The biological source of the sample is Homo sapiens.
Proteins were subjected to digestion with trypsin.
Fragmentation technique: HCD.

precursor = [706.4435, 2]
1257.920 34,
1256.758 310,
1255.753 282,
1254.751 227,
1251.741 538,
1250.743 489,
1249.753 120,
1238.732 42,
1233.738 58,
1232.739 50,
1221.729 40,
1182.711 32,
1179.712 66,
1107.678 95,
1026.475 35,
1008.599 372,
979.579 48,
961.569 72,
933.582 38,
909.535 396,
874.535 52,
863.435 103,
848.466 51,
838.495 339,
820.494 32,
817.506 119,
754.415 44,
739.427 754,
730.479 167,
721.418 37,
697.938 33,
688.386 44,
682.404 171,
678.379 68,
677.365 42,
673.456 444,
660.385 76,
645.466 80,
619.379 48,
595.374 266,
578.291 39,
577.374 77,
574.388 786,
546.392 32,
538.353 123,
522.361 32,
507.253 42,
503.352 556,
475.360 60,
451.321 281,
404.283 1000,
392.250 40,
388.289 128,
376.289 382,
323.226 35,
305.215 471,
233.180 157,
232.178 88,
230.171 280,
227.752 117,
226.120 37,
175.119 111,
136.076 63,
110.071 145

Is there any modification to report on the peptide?
Yes. To be listed: a TMTpro tag on the N-terminus and a TMTpro tag on K9.

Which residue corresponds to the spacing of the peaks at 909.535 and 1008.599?
The distance between the peaks is 99.064, which fits the residue mass of valine (V), 99.068.

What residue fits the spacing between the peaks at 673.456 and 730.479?
The residue mass of glycine (G) is 57.021, which matches the gap of 57.023.

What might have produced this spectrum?
(tmtpro)-VVAVGSGSK(tmtpro)
Posterior probability: 99%

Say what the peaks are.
{"305.215": "cleaved tag", "376.289": "a1", "404.283": "b1", "451.321": "y1", "475.360": "a2", "503.352": "b2", "538.353": "y2", "546.392": "a3", "574.388": "b3", "595.374": "y3", "645.466": "a4", "673.456": "b4", "682.404": "y4", "721.418": "y5-H2O", "730.479": "b5", "739.427": "y5", "817.506": "b6", "838.495": "y6", "874.535": "b7", "909.535": "y7", "961.569": "b8", "1008.599": "y8"}

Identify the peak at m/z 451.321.
That peak, m/z 451.321, is y1: the last residue (K), charge 1+.

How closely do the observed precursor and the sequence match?
The error is +2.3 ppm relative to the theoretical m/z of 706.4419.